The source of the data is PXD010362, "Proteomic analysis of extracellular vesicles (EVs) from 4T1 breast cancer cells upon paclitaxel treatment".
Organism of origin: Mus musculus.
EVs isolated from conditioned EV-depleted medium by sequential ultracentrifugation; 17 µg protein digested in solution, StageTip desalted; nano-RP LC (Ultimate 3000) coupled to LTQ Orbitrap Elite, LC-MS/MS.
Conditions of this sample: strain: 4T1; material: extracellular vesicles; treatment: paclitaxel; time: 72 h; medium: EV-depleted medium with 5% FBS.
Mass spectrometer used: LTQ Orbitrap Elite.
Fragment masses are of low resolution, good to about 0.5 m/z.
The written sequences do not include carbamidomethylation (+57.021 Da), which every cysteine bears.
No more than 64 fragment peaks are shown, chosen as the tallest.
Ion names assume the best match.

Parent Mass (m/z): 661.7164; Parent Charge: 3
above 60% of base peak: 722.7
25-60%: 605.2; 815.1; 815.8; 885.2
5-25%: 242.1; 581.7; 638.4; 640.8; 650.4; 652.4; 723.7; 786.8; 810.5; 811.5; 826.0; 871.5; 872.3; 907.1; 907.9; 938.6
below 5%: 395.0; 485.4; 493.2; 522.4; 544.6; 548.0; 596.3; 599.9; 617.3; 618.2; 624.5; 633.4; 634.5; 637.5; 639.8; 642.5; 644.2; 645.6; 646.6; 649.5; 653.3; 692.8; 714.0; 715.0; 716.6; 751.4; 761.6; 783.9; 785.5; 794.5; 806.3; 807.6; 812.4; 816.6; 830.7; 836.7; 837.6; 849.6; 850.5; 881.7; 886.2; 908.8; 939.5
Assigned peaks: 722.7 [y12++] | 786.8 [y13++ +K] | 815.1 [y14++ +G] | 871.5 [y15++ +L] | 581.7 [y15+++] | 907.1 [y16++ +A] | 605.2 [y16+++] | 242.1 [b3+ +AVA] | 637.5 [b7+] | 642.5 [b12++]
Sequences that fit:
1. AVALGKPILCLFRPQSGR, confident
PTMs: only the fixed ones | Monoisotopic mass: 1982.1248 Da | Precursor mass error: +1.3 ppm | Bonds covered: 7 of 17 | Protein: 5-hydroxymethyl-dUMP N-hydrolase (Dnph1, Q80VJ3) | Residues: 97-114 | Organism: Mus musculus | Measured neutral mass: 1982.127 Da | Residues whose order the peaks leave open: A1-V2, I8-F12, R13-R18